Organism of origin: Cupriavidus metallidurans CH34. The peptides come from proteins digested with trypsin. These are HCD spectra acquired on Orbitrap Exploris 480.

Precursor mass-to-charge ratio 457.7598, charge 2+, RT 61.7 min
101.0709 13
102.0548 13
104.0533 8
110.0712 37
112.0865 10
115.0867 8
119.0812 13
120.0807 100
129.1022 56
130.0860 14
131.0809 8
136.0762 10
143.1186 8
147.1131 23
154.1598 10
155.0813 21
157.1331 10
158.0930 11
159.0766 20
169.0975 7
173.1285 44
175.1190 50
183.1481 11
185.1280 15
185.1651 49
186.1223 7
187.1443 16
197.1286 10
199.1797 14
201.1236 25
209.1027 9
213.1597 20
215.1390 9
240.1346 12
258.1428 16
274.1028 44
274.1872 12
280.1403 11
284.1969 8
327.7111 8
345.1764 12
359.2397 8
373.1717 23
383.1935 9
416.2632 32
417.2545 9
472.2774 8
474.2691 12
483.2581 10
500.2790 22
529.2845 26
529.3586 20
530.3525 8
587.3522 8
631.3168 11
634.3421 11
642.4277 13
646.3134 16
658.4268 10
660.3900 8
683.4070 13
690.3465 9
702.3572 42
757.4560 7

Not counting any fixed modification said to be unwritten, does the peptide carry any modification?
None to report.

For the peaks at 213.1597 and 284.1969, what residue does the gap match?
The peaks are 71.0372 apart, matching alanine (A) with residue mass 71.0371.

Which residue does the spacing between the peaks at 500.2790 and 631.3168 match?
A difference of 131.0378 is observed; it matches methionine (M), residue mass 131.0405.

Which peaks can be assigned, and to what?
ion	m/z
y1 +R	175.1190
y2 +V	274.1872
y4 +PE	500.2790
y5 +M	631.3168
y6 +A	702.3572
b2 +VL	213.1597
b3 +A	284.1969
y1-17	158.0930
y4-17	483.2581
a2	185.1651
immonium E	102.0548
immonium M	104.0533
immonium R-17	112.0865

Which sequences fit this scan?
  VLAMPEVR - strong, 95%

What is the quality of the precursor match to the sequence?
The computed m/z is 457.7600; the error is therefore -0.5 ppm.

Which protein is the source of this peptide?
Extra-cytoplasmic Solute Receptor (bug, Q1LHA0), residues 309 to 316.

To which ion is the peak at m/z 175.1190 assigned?
m/z 175.1190 is labelled y1, which refers to the last residue (R), charge 1+.

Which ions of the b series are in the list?
b2 and b3.